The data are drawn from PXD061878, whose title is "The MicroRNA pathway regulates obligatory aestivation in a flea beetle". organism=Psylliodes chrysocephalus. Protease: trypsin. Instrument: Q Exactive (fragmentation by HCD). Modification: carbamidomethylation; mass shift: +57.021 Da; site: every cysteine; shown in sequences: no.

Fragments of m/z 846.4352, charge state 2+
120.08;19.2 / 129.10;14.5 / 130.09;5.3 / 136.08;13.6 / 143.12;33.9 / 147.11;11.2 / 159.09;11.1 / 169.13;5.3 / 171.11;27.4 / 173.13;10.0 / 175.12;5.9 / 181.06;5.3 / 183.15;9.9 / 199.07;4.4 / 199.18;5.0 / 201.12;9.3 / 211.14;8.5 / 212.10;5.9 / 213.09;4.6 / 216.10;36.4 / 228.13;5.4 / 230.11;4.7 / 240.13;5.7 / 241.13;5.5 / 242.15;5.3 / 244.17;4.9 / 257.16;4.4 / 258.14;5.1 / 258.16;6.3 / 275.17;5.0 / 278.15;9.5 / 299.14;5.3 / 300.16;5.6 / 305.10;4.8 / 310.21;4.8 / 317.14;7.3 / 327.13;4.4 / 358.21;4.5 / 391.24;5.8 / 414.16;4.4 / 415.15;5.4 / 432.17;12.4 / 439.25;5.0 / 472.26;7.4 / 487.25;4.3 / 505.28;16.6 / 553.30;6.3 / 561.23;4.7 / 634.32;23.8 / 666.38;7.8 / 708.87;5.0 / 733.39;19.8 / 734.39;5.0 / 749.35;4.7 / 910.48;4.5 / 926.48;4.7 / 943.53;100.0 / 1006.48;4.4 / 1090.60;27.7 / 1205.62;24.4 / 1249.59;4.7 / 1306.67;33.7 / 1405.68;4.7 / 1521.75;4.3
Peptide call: GISQTDFPIVENLMK, probability 99%
Modifications: none; Chemical formula: C75H122N18O24S; Calculated mass: 1690.8600 Da; Mass error: -2.5 ppm; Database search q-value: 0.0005; Organism: Psylliodes chrysocephalus; Order not shown by the fragments: G1-I2, P8-I9
Fragment matches:
  120.08 immonium F
  129.10 y1-H2O
  130.09 y1-NH3
  143.12 a2
  147.11 y1
  171.11 b2
  173.13 int(IS-CO)
  183.15 int(PI-CO)
  201.12 int(IS)
  211.14 int(PI)
  212.10 int(QT-H2O)
  216.10 int(SQ)
  228.13 int(NL)
  230.11 int(QT)
  240.13 b3-H2O
  258.14 b3
  278.15 y2
  299.14 int(SQT-H2O)
  310.21 int(PIV)
  317.14 int(SQT)
  358.21 int(FPI)
  391.24 y3
  432.17 int(SQTD)
  439.25 int(PIVE)
  487.25 b5
  505.28 y4
  553.30 int(PIVEN)
  634.32 y5
  666.38 int(PIVENL)
  708.87 y12-H2O^2
  733.39 y6
  749.35 b7
  943.53 y8
  1090.60 y9
  1205.62 y10
  1306.67 y11
  1521.75 y13